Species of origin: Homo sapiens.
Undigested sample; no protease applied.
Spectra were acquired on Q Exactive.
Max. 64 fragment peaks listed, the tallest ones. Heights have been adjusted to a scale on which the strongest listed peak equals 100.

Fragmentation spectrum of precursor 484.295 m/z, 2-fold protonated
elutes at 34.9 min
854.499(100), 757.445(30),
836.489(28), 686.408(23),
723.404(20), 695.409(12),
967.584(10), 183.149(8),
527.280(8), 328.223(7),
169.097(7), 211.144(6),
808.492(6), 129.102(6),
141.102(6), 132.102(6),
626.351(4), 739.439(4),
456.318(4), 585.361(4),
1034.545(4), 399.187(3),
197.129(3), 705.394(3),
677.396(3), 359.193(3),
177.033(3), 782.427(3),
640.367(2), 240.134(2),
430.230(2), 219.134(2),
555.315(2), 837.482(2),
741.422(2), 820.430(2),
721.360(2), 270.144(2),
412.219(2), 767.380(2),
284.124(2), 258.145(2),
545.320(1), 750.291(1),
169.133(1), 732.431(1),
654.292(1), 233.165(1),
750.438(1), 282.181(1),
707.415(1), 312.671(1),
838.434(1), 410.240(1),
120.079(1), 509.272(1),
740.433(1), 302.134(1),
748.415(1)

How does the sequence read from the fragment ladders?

The precursor has m/z 484.295 and charge 2+, which gives a neutral mass of 966.575 Da.

Beginning at water plus a proton (19.018), read the y ions from the C-terminus:
y1 132.102: +113.084 = L/I
y3 328.223: +196.121 = perhaps P + V (order unknown)
y4 456.318: +128.095 = K
y5 585.361: +129.043 = E
y6 686.408: +101.047 = T
y7 757.445: +71.037 = A
y8 854.499: +97.054 = P
How far from the last y ion to MH+? 113.08 = L/I

Take a proton (1.007) as the start and read the b series from the N-terminus:
b2 211.144: +210.137 = perhaps L/I + P (order unknown)
b3 282.181: +71.037 = A
b(n) 640.367: +358.186 = a gap (residues unknown)
b(n) 836.489: +196.122 = perhaps P + V (order unknown)
Taking water and the last b ion from MH+ leaves 113.08 = L/I

Result: LPATEK{196.122}L, incomplete where a mass is shown. I and L are not distinguished.

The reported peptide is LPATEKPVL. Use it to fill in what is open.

196.122 Da is PV, whose residues add up to 196.121.
The peptide's calculated mass is 966.575 Da.

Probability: 0.99
Peak identities: y1 132.10; y3 328.22; y4 456.32; y5 585.36; y6 686.41; y7 757.45; y8 854.50; b2 211.14; b3 282.18; b6 640.37; b8 836.49; y7-H2O 739.44; a2 183.15; a8 808.49; precursor 967.58; int PA-CO 141.10; int PA 169.10; int PV-CO 169.13; int PV 197.13; int EK-H2O 240.13; int EK 258.15; int PAT 270.14; int ATE-H2O 284.12; int ATE 302.13; int TEK 359.19; int PATE 399.19; int ATEK 430.23; int PATEK 527.28